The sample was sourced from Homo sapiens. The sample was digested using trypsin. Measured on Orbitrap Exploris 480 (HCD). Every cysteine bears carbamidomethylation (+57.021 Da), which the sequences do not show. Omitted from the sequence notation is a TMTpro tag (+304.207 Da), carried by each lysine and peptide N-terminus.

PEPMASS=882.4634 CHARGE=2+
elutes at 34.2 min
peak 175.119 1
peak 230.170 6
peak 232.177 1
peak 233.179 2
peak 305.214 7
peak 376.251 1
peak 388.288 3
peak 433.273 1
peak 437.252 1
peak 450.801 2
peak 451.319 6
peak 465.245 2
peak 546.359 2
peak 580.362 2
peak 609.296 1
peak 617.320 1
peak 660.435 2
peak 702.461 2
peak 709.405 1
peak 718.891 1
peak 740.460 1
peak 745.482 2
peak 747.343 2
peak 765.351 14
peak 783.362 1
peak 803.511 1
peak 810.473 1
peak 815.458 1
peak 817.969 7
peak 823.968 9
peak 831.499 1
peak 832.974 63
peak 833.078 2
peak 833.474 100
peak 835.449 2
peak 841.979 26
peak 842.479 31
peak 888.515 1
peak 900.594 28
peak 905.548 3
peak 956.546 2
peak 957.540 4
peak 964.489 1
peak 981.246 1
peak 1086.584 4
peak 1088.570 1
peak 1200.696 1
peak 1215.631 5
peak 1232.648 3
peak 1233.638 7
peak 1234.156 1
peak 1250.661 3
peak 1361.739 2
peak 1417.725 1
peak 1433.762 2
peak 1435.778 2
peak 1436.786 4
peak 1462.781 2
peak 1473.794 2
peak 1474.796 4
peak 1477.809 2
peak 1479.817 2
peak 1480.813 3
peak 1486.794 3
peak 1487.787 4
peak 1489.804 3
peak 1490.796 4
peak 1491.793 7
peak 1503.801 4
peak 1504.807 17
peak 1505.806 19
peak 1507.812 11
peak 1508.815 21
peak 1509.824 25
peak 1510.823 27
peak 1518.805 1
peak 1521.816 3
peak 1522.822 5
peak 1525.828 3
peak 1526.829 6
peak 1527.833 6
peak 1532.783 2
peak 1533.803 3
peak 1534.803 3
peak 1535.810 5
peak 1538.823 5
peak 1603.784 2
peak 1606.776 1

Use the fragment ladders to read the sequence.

Converting the precursor at m/z 882.4634 (2+) to neutral mass gives 1762.912 Da.

For the y series, read from the C-terminus and start from water plus a proton (19.018):
y1 451.319: +432.301 = K(+304.21)
y2 580.362: +129.043 = E
y3 709.405: +129.043 = E
Final y -> MH+: 1054.51 = a stretch that the mass alone does not identify

With a proton (1.007) as the starting point, the b ladder from the N-terminus reads:
b1 376.251: +375.244 = A with the terminal +304.21
b2 433.273: +57.022 = G
b3 546.359: +113.086 = L/I
b4 702.461: +156.102 = R
b5 831.499: +129.038 = E
b6 888.515: +57.016 = G

Joining the ladders at b 888.515 and y 709.405: 167.01 = S(+79.97)

Spectrum assigned to AGLREGS[Phospho]EEK (calc. 1762.911 Da). Telling L from I takes more than these masses.

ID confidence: 0.99
Interpreted peaks: 451.32 = y1 | 580.36 = y2 | 709.41 = y3 | 376.25 = b1 | 433.27 = b2 | 546.36 = b3 | 702.46 = b4 | 831.50 = b5 | 888.52 = b6 | 835.45 = y5-H3PO4 | 964.49 = y6-H3PO4 | 957.54 = b7-H3PO4 | 1086.58 = b8-H3PO4 | 1215.63 = b9-H3PO4 | 803.51 = a5 | 833.47 = parent-H3PO4 2+ | 305.21 = cleaved tag